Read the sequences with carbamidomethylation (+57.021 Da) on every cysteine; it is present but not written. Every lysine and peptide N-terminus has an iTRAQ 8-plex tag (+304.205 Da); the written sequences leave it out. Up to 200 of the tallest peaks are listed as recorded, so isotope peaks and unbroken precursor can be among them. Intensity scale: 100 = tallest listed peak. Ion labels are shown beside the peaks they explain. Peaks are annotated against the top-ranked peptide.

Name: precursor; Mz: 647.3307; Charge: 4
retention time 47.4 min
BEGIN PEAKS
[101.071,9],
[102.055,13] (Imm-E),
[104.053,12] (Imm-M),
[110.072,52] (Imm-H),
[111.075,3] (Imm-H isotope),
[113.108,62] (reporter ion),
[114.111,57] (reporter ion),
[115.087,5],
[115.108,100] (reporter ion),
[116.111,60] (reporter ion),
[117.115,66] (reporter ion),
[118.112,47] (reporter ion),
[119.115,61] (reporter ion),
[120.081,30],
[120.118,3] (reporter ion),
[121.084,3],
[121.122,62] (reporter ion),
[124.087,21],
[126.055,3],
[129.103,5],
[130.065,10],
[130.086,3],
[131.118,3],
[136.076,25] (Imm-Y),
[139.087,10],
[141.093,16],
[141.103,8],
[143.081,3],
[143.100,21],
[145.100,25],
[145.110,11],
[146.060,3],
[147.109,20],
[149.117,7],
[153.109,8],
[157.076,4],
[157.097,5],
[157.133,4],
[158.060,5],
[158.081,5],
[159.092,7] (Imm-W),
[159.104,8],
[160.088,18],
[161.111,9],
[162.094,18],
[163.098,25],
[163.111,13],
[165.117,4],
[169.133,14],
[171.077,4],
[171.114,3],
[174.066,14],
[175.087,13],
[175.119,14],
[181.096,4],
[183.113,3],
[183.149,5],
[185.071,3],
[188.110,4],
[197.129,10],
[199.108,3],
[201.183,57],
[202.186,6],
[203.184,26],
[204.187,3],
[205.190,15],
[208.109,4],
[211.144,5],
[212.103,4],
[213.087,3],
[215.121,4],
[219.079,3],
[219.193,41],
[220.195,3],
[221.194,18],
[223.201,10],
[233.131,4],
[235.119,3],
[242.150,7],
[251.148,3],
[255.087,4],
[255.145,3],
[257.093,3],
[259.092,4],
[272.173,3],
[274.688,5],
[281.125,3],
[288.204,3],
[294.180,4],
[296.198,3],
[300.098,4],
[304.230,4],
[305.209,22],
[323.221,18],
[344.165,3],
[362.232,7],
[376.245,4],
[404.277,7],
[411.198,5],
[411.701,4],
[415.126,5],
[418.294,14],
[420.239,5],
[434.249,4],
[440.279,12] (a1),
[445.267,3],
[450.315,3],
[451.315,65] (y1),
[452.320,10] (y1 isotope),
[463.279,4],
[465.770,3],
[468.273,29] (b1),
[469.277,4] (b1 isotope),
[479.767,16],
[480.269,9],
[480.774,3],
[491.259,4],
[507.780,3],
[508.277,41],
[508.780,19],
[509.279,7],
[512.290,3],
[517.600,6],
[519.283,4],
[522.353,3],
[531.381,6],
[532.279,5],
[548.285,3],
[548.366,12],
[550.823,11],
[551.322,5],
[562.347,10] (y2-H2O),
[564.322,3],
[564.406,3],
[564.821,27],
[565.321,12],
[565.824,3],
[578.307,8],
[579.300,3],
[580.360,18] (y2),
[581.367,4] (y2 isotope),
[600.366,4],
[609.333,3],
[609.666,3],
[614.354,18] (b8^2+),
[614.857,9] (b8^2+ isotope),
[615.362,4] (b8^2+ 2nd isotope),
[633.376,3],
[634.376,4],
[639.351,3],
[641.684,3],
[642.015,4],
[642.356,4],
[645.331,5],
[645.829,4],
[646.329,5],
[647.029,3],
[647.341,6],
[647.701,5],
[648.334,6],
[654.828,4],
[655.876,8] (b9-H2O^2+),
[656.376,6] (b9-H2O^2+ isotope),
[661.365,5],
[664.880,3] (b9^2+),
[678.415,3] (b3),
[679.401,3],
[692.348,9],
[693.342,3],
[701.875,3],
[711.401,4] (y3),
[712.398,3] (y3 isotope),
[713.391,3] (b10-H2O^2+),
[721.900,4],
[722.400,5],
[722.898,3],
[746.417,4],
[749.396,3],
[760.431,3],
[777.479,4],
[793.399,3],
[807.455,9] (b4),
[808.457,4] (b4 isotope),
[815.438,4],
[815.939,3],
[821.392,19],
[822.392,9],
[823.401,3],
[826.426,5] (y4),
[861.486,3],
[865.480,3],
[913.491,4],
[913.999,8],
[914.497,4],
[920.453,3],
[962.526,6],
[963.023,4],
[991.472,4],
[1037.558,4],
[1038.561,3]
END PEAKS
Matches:
1) YPIEHGIITN[+0.9840]W[+15.9949]DDMEK (40%)
2) YPIEHGIITNWDDM[+15.9949]EK via the M+1 peak (5%)

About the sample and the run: Organism: Homo sapiens. The sample: material: uterosacral ligament connective tissue. The protease used was trypsin. The peptides were measured on Q Exactive.